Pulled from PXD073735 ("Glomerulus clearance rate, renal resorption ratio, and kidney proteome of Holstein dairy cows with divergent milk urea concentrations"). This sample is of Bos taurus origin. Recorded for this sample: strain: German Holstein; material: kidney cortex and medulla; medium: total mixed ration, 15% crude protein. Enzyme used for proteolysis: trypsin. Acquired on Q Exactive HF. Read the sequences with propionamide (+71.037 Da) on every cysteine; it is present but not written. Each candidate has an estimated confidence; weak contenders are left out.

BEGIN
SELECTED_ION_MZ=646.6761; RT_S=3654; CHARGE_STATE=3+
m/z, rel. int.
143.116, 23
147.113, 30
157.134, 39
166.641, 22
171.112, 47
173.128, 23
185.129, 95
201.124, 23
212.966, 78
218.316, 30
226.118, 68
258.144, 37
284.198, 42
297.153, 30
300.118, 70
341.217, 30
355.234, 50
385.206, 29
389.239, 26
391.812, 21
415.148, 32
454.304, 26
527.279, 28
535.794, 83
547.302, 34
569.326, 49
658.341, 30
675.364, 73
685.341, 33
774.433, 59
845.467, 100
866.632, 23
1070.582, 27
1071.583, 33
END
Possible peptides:
1) LAVAVDPSDPQAVQASIEK - 99%
Modified residues: none | Calculated monoisotopic mass: 1937.0106 Da | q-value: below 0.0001 | Source protein: Probable thioesterase PNKD (PNKD, A7YY46) | Organism: Bos taurus | Precursor neutral mass: 1937.006 Da
Fragment assignments: internal AV-CO (143.116), y1 (147.113), a2 (157.134), internal AV (171.112), internal SI-CO (173.128), b2 (185.129), internal SI (201.124), internal PQ (226.118), y2-H2O (258.144), b3 (284.198), internal PQA (297.153), internal DPS (300.118), internal AVAV (341.217), b4 (355.234), internal VAVD (385.206), y3 (389.239), internal DPSD (415.148), b5 (454.304), y10-NH3^2+ (527.279), y10^2+ (535.794), y5 (547.302), b6 (569.326), y6-NH3 (658.341), y6 (675.364), y13^2+ (685.341), y7 (774.433), y8 (845.467), y10 (1070.582), y10 iso1 (1071.583)